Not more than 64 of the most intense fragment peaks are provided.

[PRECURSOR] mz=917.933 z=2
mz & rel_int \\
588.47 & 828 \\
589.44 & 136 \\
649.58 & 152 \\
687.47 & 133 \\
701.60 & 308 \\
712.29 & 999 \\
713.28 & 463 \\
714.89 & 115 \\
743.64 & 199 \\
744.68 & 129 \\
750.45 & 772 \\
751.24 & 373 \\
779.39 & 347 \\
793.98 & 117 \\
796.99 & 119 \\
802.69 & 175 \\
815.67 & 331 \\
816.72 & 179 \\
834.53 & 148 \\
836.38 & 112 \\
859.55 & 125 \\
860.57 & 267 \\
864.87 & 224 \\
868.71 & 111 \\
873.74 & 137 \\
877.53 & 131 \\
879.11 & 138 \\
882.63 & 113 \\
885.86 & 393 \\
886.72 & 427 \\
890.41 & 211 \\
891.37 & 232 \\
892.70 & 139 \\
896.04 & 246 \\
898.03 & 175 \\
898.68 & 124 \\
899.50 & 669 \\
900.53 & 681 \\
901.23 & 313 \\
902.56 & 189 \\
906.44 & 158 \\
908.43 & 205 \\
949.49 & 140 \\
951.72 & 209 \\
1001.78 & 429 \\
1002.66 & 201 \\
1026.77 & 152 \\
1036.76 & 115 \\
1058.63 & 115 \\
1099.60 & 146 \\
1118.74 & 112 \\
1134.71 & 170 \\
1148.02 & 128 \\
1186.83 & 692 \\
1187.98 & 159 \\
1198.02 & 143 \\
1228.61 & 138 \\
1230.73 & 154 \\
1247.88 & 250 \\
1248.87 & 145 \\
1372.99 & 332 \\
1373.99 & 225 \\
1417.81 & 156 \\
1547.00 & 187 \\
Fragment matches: 588.47 y5+, 701.60 y6+ +I, 815.67 y7+ +N, 886.72 y8+ +A, 1001.78 y9+ +D, 1186.83 y11+ +GQ, 1372.99 y13+ +GE, 743.64 y14++ +L, 649.58 b6+, 834.53 b8+ +GQ, 949.49 b9+ +D, 1134.71 b11+ +AN, 1247.88 b12+ +I, 1417.81 b14+ +GI, 1547.00 b15+ +E, 868.71 y8-H2O+, 1230.73 b12-NH3+, 589.44 y5+ M+1, 816.72 y7+ M+1, 1187.98 y11+ M+1, 1248.87 b12+ M+1, 1373.99 y13+ M+1
Top hit: YDALGEGQDANIGIENR - very strong
Molecular formula: C76H119N23O30 | Monoisotopic mass: 1833.8493 Da | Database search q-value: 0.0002 | Precursor neutral mass: 1833.851 Da | Stretches of unproven order: Y1-A3, G5-E6, G7-Q8, G13-I14, N16-R17

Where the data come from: Sample source (organism): Selaginella moellendorffii. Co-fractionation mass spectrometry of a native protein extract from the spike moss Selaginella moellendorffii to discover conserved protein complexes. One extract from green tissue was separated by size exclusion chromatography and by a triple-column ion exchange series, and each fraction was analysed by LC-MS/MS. Recorded for this sample: run type: fraction series; material: green tissue; extract: native protein extract, size exclusion chromatography; fraction: SEC fraction 06. Digestion enzyme: trypsin. Mass spectrometer used: Orbitrap Fusion Lumos. Expect fragment mass errors of up to 0.5 m/z.